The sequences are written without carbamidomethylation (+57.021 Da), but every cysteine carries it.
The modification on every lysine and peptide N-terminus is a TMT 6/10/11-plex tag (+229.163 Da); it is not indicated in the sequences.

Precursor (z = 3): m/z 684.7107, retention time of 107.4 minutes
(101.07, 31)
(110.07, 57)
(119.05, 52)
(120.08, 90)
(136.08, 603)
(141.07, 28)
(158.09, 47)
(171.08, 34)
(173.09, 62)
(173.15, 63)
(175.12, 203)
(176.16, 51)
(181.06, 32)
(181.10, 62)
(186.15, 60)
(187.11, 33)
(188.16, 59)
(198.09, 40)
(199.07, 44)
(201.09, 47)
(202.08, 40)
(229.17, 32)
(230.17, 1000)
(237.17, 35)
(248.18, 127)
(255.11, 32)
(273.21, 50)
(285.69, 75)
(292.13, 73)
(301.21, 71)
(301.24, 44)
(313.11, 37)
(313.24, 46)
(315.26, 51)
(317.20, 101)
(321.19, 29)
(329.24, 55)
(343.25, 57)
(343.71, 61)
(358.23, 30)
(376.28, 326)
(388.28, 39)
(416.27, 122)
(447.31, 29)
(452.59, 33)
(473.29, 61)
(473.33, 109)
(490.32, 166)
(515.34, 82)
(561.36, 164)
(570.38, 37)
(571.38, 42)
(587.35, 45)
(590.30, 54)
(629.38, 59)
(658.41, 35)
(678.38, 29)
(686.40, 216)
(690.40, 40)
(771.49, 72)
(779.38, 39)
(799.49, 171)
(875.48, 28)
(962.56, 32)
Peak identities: y1 +K 376.28, y2 +N 490.32, y3 +A 561.36, y4 +E 690.40, y7 +GGA 875.48, b1 +S 317.20, b2 +V 416.27, b3 +V 515.34, b4 +N 629.38, b5 +G 686.40, b6 +L 799.49, b7 +Y 962.56, y2-NH3 473.29, a2 388.28, a5 658.41, a6 771.49, internal SGG 202.08, imm(Q) 101.07, imm(Y) 136.08, intact tag 230.17
Proposed peptide: SVVNGLYQSGGAEANK - 99%
PTMs: only the fixed ones | Theoretical neutral mass: 2051.1053 Da | Error: +2.4 ppm | Matched intensity: 59% | Bond coverage: 12 of 15 | Neutral mass: 2051.110 Da | Order not shown by the fragments: Q8-S9, G10-A12

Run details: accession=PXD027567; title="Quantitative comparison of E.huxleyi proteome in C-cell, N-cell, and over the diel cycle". Sample: Emiliania huxleyi. Cleavage enzyme: trypsin. Fragmentation by HCD; spectra measured on Q Exactive HF.